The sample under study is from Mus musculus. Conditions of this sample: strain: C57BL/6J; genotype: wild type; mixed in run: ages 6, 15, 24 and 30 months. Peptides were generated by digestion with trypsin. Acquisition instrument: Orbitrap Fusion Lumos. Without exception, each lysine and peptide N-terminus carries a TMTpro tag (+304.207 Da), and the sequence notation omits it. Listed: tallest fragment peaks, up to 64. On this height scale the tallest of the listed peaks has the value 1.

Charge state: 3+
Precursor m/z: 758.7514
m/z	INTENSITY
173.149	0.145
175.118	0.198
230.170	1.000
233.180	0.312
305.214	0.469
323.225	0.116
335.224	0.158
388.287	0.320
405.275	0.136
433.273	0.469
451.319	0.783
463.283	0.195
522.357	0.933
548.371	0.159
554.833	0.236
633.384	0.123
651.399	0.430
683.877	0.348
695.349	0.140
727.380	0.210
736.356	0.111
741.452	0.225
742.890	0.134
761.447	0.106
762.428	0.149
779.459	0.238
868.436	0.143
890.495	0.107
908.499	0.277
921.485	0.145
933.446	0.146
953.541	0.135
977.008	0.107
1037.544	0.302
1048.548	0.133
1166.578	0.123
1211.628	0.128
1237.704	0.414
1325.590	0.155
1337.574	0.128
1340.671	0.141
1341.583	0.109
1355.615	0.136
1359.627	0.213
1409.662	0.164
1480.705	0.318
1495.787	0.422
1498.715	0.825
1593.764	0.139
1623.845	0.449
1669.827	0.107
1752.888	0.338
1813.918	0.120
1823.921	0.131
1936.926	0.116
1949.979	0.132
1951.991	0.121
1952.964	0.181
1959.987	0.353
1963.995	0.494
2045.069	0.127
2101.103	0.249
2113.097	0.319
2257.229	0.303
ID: QKNEEEEQEAK
Reliability: high, 99%
Modifications: only the fixed ones; Elemental formula: C78[13C]21H163N19[15N]6O34; Matched intensity: 46%; Bond coverage: 9 of 10; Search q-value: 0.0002; Taxon: Mus musculus; Stretches of unproven order: N3-E4
Peak identities: 305.214 (whole tag) | 405.275 (a1) | 433.273 (b1) | 451.319 (y1) | 522.357 (y2) | 554.833 (b4++) | 633.384 (y3-H2O) | 651.399 (y3) | 683.877 (b6++) | 761.447 (y4-H2O) | 762.428 (y4-NH3) | 779.459 (y4) | 868.436 (b9-NH3++) | 890.495 (y5-H2O) | 908.499 (y5) | 921.485 (y10++) | 1037.544 (y6) | 1166.578 (y7) | 1237.704 (b5) | 1409.662 (y9) | 1495.787 (b7) | 1623.845 (b8) | 1752.888 (b9) | 1823.921 (b10)